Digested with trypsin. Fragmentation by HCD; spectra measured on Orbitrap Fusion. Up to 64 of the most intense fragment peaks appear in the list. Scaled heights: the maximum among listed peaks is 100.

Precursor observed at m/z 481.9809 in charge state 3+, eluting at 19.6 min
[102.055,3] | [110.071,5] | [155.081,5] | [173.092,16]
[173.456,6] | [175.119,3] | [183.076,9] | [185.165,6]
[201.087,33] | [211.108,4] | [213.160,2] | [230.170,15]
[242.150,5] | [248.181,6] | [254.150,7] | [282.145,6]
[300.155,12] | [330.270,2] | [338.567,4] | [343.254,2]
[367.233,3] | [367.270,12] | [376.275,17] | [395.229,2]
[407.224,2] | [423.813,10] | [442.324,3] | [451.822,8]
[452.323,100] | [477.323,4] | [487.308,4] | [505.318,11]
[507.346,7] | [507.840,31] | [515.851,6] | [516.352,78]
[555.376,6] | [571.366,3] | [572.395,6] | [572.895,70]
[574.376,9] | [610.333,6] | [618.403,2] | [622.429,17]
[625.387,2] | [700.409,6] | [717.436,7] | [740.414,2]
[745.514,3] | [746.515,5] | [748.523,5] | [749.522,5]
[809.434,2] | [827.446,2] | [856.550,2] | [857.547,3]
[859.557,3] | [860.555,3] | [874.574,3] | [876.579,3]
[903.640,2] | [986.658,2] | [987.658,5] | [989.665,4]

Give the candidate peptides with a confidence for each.
EAVLQGLK(+229.16)K(+229.16) (confidence 99%)

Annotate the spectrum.
102.055 is a1 | 173.092 is a2 | 183.076 is b2-H2O | 185.165 is internal-VL-CO | 201.087 is b2 | 213.160 is internal-VL | 230.170 is whole tag | 242.150 is internal-LQ | 282.145 is b3-H2O | 300.155 is b3 | 367.270 is y2 2+ | 376.275 is y1 | 395.229 is b4-H2O | 423.813 is y3 2+ | 452.323 is y4 2+ | 507.840 is y5-NH3 2+ | 516.352 is y5 2+ | 572.895 is y6 2+ | 622.429 is y7 2+ | 903.640 is y4

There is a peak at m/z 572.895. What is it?
m/z 572.895 = y6 2+; the last 6 residues (LQGLKK), charge 2+.